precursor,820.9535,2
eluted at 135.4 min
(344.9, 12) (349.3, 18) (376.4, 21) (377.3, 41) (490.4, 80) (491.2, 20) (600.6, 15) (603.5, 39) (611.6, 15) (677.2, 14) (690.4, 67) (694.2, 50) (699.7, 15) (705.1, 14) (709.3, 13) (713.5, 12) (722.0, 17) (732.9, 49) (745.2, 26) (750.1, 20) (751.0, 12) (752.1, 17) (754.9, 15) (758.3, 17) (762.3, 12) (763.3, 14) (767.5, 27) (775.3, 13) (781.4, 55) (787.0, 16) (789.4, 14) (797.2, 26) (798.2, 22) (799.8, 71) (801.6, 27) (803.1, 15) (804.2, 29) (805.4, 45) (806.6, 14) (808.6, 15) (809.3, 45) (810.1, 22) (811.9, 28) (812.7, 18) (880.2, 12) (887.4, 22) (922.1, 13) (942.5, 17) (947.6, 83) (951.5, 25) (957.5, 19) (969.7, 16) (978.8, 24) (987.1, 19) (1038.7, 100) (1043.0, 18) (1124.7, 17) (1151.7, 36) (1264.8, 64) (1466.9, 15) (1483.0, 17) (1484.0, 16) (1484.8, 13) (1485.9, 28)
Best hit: (tmt)-FLISEQPFQFR (0.99)
Mods: a TMT 6/10/11-plex tag on the N-terminus
Theoretical neutral mass: 1639.8925 Da
Precursor error: -0.0 ppm
Cleavages seen: 6 of 10
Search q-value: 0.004
Protein's organism: Paratrimastix pyriformis
Neutral mass: 1639.892 Da
Ions assigned: 349.3 a1, 377.3 b1, 490.4 b2, 603.5 b3, 690.4 b4, 694.2 y5, 801.6 b5-18, 811.9 p-18^2+, 947.6 b6, 951.5 y7, 1038.7 y8, 1151.7 y9, 1264.8 y10, 1466.9 b10

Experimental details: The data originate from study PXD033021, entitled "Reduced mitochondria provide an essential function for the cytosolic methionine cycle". The biological material was derived from Paratrimastix pyriformis. Conditions of this sample: material: cells; tmt channels: differential centrifugation subcellular fractions (LOPIT). Enzyme: trypsin. Spectra were acquired by CID fragmentation; the instrument was Orbitrap Fusion. Expect fragment mass errors of up to 0.5 m/z.